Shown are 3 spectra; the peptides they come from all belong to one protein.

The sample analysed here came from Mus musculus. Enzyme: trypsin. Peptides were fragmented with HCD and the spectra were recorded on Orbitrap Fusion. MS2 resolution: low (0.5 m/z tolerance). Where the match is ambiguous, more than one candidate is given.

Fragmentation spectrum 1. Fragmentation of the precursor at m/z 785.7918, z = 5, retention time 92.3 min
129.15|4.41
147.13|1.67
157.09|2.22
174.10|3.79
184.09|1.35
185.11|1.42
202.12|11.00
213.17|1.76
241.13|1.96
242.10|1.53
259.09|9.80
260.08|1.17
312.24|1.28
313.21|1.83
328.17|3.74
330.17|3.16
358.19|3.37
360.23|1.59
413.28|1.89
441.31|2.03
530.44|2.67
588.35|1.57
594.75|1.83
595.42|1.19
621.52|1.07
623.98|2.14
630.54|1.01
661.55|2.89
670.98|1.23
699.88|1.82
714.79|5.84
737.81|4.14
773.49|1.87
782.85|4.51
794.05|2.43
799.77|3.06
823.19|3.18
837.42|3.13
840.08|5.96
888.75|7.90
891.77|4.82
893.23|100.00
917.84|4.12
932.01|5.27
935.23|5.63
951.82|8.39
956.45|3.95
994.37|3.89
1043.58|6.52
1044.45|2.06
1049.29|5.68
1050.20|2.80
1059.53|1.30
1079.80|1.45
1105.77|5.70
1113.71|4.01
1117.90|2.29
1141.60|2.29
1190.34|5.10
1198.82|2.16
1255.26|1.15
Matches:
* NSGVPDDIFKLDDLSVLDLSHNQLTECPRELENAK | 0.99
Explained peaks:
mz,ion
129.15,y1-H2O
174.10,a2
202.12,b2
259.09,b3
330.17,a4
358.19,b4
530.44,y9(2+)
661.55,y17(3+)
951.82,y25(3+)
956.45,y8
994.37,y26(3+)
1049.29,y18(2+)
1105.77,y19(2+)

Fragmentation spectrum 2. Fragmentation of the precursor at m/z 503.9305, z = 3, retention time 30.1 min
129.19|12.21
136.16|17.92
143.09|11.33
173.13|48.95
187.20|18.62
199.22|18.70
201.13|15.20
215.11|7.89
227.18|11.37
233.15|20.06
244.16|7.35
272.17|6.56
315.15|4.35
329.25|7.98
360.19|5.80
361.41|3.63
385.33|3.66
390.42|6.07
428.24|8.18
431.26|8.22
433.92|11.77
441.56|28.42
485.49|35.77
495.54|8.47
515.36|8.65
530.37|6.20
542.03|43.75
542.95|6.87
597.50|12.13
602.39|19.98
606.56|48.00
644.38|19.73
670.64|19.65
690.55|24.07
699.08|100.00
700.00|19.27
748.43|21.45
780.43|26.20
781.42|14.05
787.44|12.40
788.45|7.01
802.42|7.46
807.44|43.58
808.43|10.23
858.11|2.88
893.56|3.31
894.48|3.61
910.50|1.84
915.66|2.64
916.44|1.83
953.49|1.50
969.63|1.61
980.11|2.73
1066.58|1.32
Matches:
* LGQELCGMLHRPR | 0.99
Explained peaks:
mz,ion
143.09,a2
272.17,y2
428.24,y3 or b4
433.92,y7(2+)
485.49,y8(2+)
542.03,y9(2+) or b10(2+)
597.50,y10-H2O(2+)
606.56,y10(2+)
644.38,b6
670.64,y11(2+)
699.08,y12(2+)
969.63,y8

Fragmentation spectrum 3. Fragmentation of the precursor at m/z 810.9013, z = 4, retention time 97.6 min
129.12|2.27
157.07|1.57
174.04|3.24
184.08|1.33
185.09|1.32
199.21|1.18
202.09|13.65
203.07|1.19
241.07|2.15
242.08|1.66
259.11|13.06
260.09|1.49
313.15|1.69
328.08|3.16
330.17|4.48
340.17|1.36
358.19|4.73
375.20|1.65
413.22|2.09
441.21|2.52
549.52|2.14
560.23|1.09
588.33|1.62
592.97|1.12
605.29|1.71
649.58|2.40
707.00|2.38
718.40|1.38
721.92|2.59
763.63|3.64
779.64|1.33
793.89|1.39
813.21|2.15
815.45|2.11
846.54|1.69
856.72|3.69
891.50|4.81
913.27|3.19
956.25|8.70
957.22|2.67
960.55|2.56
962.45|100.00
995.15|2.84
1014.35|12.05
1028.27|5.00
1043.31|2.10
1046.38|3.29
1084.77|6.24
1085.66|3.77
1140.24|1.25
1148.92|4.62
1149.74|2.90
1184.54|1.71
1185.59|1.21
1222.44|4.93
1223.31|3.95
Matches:
* NSGVPDDIFKLDDLSVLDLSHNQLTECPR | 0.99
Explained peaks:
mz,ion
174.04,a2
202.09,b2
241.07,b3-H2O
259.11,b3
330.17,a4
549.52,y9(2+)
649.58,y11(2+)
707.00,y12(2+)
763.63,y13(2+)
813.21,y14(2+)
856.72,y15(2+)
960.55,y8
1028.27,y18(2+)
1084.77,y19(2+)
1148.92,y20(2+)
1222.44,y21(2+)

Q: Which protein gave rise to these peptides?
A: Protein flightless-1 homolog (Flii, Q9JJ28).

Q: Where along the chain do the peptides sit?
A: NSGVPDDIFKLDDLSVLDLSHNQLTECPR (93-121), NSGVPDDIFKLDDLSVLDLSHNQLTECPRELENAK (93-127), LGQELCGMLHRPR (803-815).

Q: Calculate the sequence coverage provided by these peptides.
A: 48 out of 1271 residues (4%).